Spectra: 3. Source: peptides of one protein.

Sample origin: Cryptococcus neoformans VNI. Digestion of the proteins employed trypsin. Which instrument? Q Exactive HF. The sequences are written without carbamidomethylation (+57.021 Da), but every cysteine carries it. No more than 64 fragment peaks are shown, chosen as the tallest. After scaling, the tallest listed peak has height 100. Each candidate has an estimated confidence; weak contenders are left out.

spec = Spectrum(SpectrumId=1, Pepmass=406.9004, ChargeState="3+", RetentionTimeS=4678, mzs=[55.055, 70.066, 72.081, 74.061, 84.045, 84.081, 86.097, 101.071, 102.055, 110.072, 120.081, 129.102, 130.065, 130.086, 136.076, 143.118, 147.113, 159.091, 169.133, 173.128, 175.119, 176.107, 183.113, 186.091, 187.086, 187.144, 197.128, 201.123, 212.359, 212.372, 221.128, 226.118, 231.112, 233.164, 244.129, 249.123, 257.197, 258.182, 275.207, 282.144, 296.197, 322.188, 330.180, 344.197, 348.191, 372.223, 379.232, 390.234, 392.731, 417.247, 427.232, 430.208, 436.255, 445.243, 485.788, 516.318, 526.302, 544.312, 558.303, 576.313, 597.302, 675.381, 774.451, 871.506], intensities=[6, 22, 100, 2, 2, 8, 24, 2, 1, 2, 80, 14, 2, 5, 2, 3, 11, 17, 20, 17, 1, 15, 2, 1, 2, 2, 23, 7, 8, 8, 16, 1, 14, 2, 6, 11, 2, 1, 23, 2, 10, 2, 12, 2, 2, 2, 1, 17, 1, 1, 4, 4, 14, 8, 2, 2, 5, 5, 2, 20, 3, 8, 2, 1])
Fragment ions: y1 +K = 147.113; y1^2 = 74.061; y2 +K = 275.207; y3 +D = 390.234; y4 +W = 576.313; y5 +V = 675.381; y6 +V = 774.451; y7 +P = 871.506; y7^2 = 436.255; y8^2 +V = 485.788; b2 +FT = 249.123; b3 +V = 348.191; b4 +P = 445.243; b5 +V = 544.312; y1-H2O = 129.102; y1-NH3 = 130.086; y2-H2O = 257.197; y2-NH3 = 258.182; y3-H2O = 372.223; y4-H2O = 558.303; b2-H2O = 231.112; b3-H2O = 330.180; b4-H2O = 427.232; b5-H2O = 526.302; a2 = 221.128; a4 = 417.247; a5 = 516.318; internal VP-CO = 169.133; internal TV-CO = 173.128; internal TV-H2O = 183.113; internal VP = 197.128; internal TV = 201.123; internal DK = 244.129; internal VPV = 296.197; internal WDK = 430.208; internal PVVWD = 597.302; P immonium = 70.066; V immonium = 72.081; K-NH3 immonium = 84.081; F immonium = 120.081; W immonium = 159.091
Peptide candidates:
1. FTVPVVWDKK (firm)

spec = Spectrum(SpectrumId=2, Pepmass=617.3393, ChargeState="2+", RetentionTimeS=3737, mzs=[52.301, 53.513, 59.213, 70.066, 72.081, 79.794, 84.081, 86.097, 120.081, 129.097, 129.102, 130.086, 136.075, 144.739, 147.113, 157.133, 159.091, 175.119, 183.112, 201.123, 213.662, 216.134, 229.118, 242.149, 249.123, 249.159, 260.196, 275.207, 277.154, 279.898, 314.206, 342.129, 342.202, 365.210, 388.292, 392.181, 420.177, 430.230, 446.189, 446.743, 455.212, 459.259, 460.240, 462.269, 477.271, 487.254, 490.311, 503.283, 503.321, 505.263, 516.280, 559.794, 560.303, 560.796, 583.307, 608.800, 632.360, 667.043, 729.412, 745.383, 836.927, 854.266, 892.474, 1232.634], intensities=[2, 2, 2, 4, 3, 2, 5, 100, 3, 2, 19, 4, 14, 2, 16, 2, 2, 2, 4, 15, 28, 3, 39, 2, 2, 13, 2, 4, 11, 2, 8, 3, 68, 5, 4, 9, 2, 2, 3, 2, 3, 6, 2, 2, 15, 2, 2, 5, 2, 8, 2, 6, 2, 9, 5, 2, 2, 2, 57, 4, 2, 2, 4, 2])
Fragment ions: y1 +K = 147.113; y2 +K = 275.207; y3 +L = 388.292; y4 +D = 503.321; y5 +E = 632.360; y6 +P = 729.412; y6^2 = 365.210; y7 +Y = 892.474; y7^2 = 446.743; y8^2 +L = 503.283; y9^2 +D = 560.796; b2 +LD = 229.118; b3 +L = 342.202; b4 +Y = 505.263; y1-H2O = 129.102; y1-NH3 = 130.086; b4-H2O = 487.254; a2 = 201.123; a3 = 314.206; a4 = 477.271; internal LY-CO = 249.159; internal LY = 277.154; internal PED = 342.129; internal DLY = 392.181; internal PEDL = 455.212; internal PEDLK = 583.307; P immonium = 70.066; K-NH3 immonium = 84.081; L/I immonium = 86.097; Y immonium = 136.075
Peptide candidates:
1. LDLYPEDLKK (firm)

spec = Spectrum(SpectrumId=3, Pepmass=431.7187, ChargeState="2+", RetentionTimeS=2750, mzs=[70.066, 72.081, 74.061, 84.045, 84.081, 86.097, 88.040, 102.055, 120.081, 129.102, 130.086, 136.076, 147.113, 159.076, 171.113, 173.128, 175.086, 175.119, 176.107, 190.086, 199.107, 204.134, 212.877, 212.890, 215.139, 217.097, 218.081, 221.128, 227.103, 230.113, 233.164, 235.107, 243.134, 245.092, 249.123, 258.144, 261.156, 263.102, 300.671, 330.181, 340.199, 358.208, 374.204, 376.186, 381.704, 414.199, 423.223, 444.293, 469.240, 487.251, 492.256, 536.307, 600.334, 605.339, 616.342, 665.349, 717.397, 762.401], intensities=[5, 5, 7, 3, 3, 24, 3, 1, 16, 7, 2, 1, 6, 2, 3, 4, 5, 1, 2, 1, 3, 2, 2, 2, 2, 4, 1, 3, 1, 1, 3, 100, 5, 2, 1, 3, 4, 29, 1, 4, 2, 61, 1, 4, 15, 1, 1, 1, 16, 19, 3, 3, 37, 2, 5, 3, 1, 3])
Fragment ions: y1 +K = 147.113; y2 +G = 204.134; y3 +G = 261.156; y4 +P = 358.208; y5 +E = 487.251; y6 +I = 600.334; y6^2 = 300.671; y7^2 +F = 374.204; b2 +DF = 263.102; b3 +I = 376.186; y1-H2O = 129.102; y1-NH3 = 130.086; y4-H2O = 340.199; y5-H2O = 469.240; b2-H2O = 245.092; a1 = 88.040; a2 = 235.107; internal EP-CO = 199.107; internal IE-CO = 215.139; internal EP = 227.103; internal IE = 243.134; P immonium = 70.066; E-H2O immonium = 84.045; K-NH3 immonium = 84.081; L/I immonium = 86.097; E immonium = 102.055; F immonium = 120.081
Peptide candidates:
1. DFIEPGGK (firm)

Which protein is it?
Glutathione S-transferase omega-like 2 (CNAG_01893, J9VZJ8).

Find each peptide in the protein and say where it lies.
DFIEPGGK (54-61), FTVPVVWDKK (162-171), LDLYPEDLKK (202-211).

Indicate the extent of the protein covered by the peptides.
Residue count: 28 covered of 358 total (8%).